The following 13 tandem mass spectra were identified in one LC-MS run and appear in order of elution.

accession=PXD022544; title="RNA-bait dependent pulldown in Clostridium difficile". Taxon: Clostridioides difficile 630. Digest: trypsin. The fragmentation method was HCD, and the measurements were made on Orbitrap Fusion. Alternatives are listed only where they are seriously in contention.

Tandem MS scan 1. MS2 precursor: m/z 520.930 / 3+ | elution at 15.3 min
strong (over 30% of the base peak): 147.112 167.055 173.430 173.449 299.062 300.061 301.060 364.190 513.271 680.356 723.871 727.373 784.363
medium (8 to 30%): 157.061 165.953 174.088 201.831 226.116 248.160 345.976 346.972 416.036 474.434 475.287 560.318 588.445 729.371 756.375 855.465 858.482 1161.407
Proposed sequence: NSDNKFKHDNLTK - near certain
Monoisotopic mass: 1559.7692 Da
Cleavages seen: 7 of 12
Organism: Clostridioides difficile
Order taken from the database: D3-F6, H8-D9, N10-L11
Annotation:
  147.112 y1
  174.088 a2
  248.160 y2
  364.190 y6++
  475.287 y4
  680.356 y11++
  723.871 y12++
  727.373 y6
  855.465 y7

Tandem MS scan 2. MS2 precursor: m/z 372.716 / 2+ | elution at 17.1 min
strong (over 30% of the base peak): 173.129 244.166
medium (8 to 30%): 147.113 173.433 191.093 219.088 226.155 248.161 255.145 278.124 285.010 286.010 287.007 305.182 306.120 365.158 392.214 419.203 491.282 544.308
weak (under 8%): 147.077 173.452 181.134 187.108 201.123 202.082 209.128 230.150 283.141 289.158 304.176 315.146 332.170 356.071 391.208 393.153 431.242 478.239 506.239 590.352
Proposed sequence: TVGGSVPK - very likely
Monoisotopic mass: 743.4178 Da
Cleavages seen: 3 of 7
Organism: Clostridioides difficile
Order taken from the database: T1-V2, G3-V6
Annotation:
  147.113 y1
  173.129 a2
  187.108 int SV
  201.123 b2
  202.082 int GGS
  226.155 y2-H2O
  230.150 a3
  244.166 y2
  544.308 y6

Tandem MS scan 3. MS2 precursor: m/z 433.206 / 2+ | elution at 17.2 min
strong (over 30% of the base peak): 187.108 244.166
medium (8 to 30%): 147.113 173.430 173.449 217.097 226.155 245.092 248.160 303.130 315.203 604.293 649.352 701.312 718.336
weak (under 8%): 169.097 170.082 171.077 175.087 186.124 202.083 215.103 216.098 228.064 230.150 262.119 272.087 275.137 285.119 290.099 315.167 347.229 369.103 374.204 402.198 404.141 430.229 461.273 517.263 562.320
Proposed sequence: FNSSDAPK - near certain
Monoisotopic mass: 864.3977 Da
Cleavages seen: 7 of 7
Organism: Clostridioides difficile
Order taken from the database: none
Annotation:
  147.113 y1
  226.155 y2-H2O
  244.166 y2
  245.092 b2-NH3
  262.119 b2
  272.087 int SSD-H2O
  290.099 int SSD
  315.203 y3
  404.141 int NSSD
  430.229 y4
  517.263 y5
  604.293 y6
  701.312 y7-NH3
  718.336 y7

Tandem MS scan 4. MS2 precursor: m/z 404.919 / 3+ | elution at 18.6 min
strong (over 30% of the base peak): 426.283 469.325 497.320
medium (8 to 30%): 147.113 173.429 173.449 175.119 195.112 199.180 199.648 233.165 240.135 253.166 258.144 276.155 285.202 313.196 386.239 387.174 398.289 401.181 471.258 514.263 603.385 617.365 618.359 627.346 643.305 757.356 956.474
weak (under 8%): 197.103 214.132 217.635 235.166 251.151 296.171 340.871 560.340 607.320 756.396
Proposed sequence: GRVLAVGGVKEK - near certain
Monoisotopic mass: 1211.7350 Da
Cleavages seen: 8 of 11
Organism: Clostridioides difficile
Order taken from the database: G1-R2, G8-K10
Annotation:
  147.113 y1
  197.103 b2-NH3
  214.132 b2
  258.144 y2-H2O
  276.155 y2
  285.202 a3
  296.171 b3-NH3
  313.196 b3
  386.239 y3-H2O
  398.289 a4
  426.283 b4
  469.325 a5
  497.320 b5
  560.340 y5
  617.365 y6

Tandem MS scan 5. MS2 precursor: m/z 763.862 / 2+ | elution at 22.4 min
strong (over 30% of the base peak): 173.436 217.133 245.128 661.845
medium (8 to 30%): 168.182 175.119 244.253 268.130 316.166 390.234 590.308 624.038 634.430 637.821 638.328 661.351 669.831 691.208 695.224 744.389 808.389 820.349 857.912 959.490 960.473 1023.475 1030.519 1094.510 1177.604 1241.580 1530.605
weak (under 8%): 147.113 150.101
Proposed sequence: STPFASQM(+15.99)AAETAAK - near certain
Monoisotopic mass: 1525.7083 Da
Cleavages seen: 8 of 14
Organism: Clostridioides difficile
Order taken from the database: S1-P3, S6-Q7, A10-E11, T12-A14
Annotation:
  147.113 y1
  268.130 b3-H2O
  316.166 int PFA
  390.234 y4
  590.308 y6
  661.351 y7
  744.389 y8-CH4SO
  808.389 y8
  1023.475 y10
  1030.519 y11-CH4SO
  1094.510 y11
  1241.580 y12

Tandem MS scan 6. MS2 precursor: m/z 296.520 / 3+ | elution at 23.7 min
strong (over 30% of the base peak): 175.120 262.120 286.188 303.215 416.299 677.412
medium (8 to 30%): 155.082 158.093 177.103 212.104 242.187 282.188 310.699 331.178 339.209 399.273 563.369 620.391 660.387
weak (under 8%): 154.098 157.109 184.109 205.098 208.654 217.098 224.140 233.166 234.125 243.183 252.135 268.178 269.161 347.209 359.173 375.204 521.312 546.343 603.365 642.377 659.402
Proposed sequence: IPGGFLKR - near certain
Monoisotopic mass: 886.5389 Da
Cleavages seen: 6 of 7
Organism: Clostridioides difficile
Order taken from the database: I1-P2
Annotation:
  155.082 int PG
  157.109 y1-H2O
  158.093 y1-NH3
  175.120 y1
  177.103 int GF-CO
  205.098 int GF
  208.654 y3++
  212.104 int PGG
  242.187 int LK
  262.120 int GGF
  282.188 y4++
  286.188 y2-NH3
  303.215 y2
  310.699 y5++
  339.209 y6++
  359.173 int PGGF
  375.204 int GGFL
  399.273 y3-NH3
  416.299 y3
  546.343 y4-NH3
  563.369 y4
  603.365 y5-NH3
  620.391 y5
  660.387 y6-NH3
  677.412 y6

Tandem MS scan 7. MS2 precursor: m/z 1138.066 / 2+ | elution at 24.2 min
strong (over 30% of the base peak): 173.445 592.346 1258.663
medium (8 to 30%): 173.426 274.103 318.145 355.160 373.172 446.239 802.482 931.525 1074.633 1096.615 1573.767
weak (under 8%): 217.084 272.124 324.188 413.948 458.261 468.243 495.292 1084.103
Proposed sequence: VGDTITDSNNPTEEPLPGYKK - very likely
Monoisotopic mass: 2274.1016 Da
Cleavages seen: 7 of 20
Organism: Clostridioides difficile
Order taken from the database: V1-D3, I5-N10, P11-E13, P15-L16, G18-K21
Annotation:
  217.084 int DT
  272.124 b3
  274.103 int GDT
  318.145 int PGY
  355.160 b4-H2O
  373.172 b4
  446.239 int PGYK
  468.243 b5-H2O
  495.292 y4
  592.346 y5
  802.482 y7
  931.525 y8
  1258.663 y11

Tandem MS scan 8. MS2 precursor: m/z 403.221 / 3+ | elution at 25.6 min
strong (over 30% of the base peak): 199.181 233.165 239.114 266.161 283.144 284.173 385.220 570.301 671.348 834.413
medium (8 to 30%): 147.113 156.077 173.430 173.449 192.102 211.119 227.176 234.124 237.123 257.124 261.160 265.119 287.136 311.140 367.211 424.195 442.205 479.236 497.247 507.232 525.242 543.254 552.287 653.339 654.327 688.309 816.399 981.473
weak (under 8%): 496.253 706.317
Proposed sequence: ILFYTGQTHK - near certain
Monoisotopic mass: 1206.6397 Da
Cleavages seen: 7 of 9
Organism: Clostridioides difficile
Order taken from the database: G6-Q7
Annotation:
  147.113 y1
  199.181 a2
  211.119 int TH-CO
  227.176 b2
  233.165 int LF-CO
  237.123 int YT-CO
  239.114 int TH
  261.160 int LF
  265.119 int YT
  266.161 y2-H2O
  283.144 int FY-CO
  284.173 y2
  287.136 int TGQ
  311.140 int FY
  367.211 y3-H2O
  385.220 y3
  424.195 int GQTH
  496.253 y4-NH3
  552.287 y5-H2O
  570.301 y5
  653.339 y6-H2O
  654.327 y6-NH3
  671.348 y6
  816.399 y7-H2O
  834.413 y7
  981.473 y8

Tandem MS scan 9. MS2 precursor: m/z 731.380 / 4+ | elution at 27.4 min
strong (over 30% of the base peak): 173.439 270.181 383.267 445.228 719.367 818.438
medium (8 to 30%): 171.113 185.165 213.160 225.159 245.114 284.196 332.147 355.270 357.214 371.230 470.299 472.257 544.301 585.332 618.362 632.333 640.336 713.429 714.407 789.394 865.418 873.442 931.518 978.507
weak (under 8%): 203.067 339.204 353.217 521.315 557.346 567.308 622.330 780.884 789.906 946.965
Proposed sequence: VKNYSVEGLKNEDTPAM(+15.99)VLVSEQSIR - very likely
Monoisotopic mass: 2921.4804 Da
Cleavages seen: 7 of 25
Organism: Clostridioides difficile
Order taken from the database: V1-T14, P15-A16, E22-R26
Annotation:
  632.333 y5
  719.367 y6
  780.884 b14-NH3++
  789.394 b14++
  818.438 y7
  873.442 b16++
  931.518 y8
  946.965 b17++

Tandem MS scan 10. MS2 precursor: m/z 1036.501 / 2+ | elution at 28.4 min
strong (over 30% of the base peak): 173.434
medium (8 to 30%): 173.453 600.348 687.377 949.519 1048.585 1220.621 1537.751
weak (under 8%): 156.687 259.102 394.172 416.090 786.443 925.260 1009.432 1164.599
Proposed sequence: GSNYLSTEGDVYVSPSQIR - very likely
Monoisotopic mass: 2070.9858 Da
Cleavages seen: 8 of 18
Organism: Clostridioides difficile
Order taken from the database: G1-N3, Y4-L5, S6-E8, G9-D10, P15-R19
Annotation:
  259.102 b3
  600.348 y5
  687.377 y6
  786.443 y7
  949.519 y8
  1048.585 y9
  1220.621 y11
  1537.751 y14

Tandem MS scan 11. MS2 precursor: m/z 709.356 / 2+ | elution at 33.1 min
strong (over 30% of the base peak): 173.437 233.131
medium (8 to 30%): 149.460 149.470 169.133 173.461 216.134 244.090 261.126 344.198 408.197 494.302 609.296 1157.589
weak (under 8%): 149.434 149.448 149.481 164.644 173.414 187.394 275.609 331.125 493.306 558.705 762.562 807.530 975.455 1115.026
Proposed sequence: M(+15.99)IFSNESVSKLF - very likely
Monoisotopic mass: 1416.6959 Da
Cleavages seen: 3 of 11
Organism: Clostridioides difficile
Order taken from the database: M1-I2, S4-V8, S9-F12
Annotation:
  233.131 a2
  261.126 b2
  331.125 int SNE
  344.198 b3-CH4SO
  408.197 b3
  494.302 y4
  1157.589 y10

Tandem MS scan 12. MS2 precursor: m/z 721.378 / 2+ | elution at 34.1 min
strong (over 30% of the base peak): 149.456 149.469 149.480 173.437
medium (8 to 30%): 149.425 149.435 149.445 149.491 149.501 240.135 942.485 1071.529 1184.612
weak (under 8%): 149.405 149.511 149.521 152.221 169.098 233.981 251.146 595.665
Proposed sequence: VSALEGGYFFPVR - very likely
Monoisotopic mass: 1440.7402 Da
Cleavages seen: 3 of 12
Organism: Clostridioides difficile
Order taken from the database: V1-A3, L4-E5, G6-F10, P11-R13
Annotation:
  169.098 b2-H2O
  240.135 b3-H2O
  942.485 y8
  1071.529 b10
  1184.612 y10

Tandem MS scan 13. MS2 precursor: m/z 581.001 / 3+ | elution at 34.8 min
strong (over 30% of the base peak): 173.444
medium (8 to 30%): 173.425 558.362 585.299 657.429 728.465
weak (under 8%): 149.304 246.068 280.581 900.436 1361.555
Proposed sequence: NKNDLIDSLAVGVLAAK - very likely
Monoisotopic mass: 1739.9781 Da
Cleavages seen: 5 of 16
Organism: Clostridioides difficile
Order taken from the database: N1-L5, I6-S8, G12-K17
Annotation:
  558.362 y6
  585.299 b5
  657.429 y7
  728.465 y8
  900.436 b8